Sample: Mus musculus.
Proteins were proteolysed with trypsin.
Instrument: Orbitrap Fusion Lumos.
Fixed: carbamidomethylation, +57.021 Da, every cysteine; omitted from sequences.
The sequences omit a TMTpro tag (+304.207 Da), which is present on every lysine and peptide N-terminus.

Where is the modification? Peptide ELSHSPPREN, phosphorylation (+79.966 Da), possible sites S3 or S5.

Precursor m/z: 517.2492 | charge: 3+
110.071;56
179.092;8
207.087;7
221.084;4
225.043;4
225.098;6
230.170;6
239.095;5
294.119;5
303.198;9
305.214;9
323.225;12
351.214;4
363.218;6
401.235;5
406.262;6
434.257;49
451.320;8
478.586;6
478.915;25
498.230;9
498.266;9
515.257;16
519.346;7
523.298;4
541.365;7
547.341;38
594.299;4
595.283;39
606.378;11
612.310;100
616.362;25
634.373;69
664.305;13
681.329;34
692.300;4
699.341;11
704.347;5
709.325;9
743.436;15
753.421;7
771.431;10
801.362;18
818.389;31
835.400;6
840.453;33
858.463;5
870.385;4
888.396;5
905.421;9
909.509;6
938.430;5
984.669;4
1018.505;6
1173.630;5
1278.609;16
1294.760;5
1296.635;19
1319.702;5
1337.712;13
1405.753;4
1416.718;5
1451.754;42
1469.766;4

The site turns out to be S5: ELSHS[Phospho]PPREN. Checked against b(3) at 634.373 and b(4) at 771.431: S5 fits, no fit for S3.

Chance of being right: 0.99
Assigned peaks: Imm-H (110.071), internal SH-H2O (207.087), internal SH (225.098), tag ion (305.214), internal PPR (351.214), a(1) (406.262), b(1) (434.257), y(4)-NH3 (498.230), y(4) (515.257), a(2) (519.346), b(2) (547.341), y(5)-H2O (594.299), y(5)-NH3 (595.283), a(3) (606.378), y(5) (612.310), b(3)-H2O (616.362), b(3) (634.373), y(6)-H3PO4 (681.329), a(4) (743.436), b(4)-H2O (753.421), b(4) (771.431), y(7)-H3PO4 (818.389), b(5)-H3PO4 (840.453), y(8)-H3PO4 (905.421), b(5) (938.430), y(9)-H3PO4 (1018.505), b(9)-H3PO4 (1319.702)